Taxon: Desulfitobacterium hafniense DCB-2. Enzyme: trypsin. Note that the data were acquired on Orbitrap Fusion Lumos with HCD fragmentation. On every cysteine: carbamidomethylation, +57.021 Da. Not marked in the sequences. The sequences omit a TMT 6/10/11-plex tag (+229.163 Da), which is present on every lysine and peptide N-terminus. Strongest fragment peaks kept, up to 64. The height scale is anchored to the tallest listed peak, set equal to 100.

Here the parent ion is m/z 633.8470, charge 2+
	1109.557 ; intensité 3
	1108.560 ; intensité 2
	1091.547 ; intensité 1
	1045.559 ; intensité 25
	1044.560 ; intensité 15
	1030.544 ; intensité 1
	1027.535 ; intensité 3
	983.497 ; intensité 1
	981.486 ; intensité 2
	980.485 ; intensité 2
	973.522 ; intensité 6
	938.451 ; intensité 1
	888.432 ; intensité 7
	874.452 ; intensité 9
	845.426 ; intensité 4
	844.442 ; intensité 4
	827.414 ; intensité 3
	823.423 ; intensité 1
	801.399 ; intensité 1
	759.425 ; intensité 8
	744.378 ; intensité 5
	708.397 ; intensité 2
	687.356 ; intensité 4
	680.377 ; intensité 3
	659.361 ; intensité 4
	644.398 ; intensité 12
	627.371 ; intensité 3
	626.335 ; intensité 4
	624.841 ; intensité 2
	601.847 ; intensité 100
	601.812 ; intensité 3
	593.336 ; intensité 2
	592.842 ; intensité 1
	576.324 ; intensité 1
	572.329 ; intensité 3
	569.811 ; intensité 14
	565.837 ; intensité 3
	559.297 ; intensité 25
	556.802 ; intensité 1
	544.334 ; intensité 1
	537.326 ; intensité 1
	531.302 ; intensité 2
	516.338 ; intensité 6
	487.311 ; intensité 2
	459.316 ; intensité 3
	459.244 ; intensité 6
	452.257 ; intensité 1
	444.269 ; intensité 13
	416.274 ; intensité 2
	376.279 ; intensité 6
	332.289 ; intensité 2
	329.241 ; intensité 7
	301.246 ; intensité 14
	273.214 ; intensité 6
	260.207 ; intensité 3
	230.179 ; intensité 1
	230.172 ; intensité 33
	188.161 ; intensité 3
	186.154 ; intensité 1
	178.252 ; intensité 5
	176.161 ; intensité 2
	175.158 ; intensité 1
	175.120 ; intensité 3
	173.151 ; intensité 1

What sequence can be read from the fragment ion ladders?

From precursor m/z 633.8470 and charge 2+, the neutral mass comes to 1265.679 Da.

y ladder from the C-terminus, baseline water + proton = 19.018:
y1 376.279: +357.261 = K(+229.16)
y? 708.397: +332.118 = a gap that this step does not resolve
y? 823.423: +115.026 = D
y? 938.451: +115.028 = D
From the last y ion to the intact peptide (MH+): 328.24 = V with the terminal +229.16

b-ion series, N-terminus onward, starting at 1.007 (a proton):
b1 329.241: +328.234 = V with the terminal +229.16
b2 444.269: +115.028 = D
b3 559.297: +115.028 = D
b4 687.356: +128.059 = Q
b5 744.378: +57.022 = G
Last b ion to MH+ minus water: 504.30 = a gap consistent with K(+229.16) + M(+15.99)

Across the two ladders, b 744.378 to the complement of y 376.279: 147.04 = M(+15.99)

Result: VDDQGM(+15.99)K, 1265.669 Da (calculated).

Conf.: 99%
Explained peaks:
- precursor-CH4SO++, 601.847
- intact tag, 230.172
- b3, 559.297
- a1, 301.246
- b2, 444.269
- y4-CH4SO, 644.398
- y6-CH4SO, 874.452
- y5-CH4SO, 759.425
- b1, 329.241
- y1, 376.279
- y3-CH4SO, 516.338
- b5, 744.378
- a4, 659.361
- b4, 687.356
- b6-CH4SO, 827.414
- y2-CH4SO, 459.316
- a3, 531.302
- y4, 708.397
- precursor-H2O++, 624.841
- a2, 416.274
- y6, 938.451
- y5, 823.423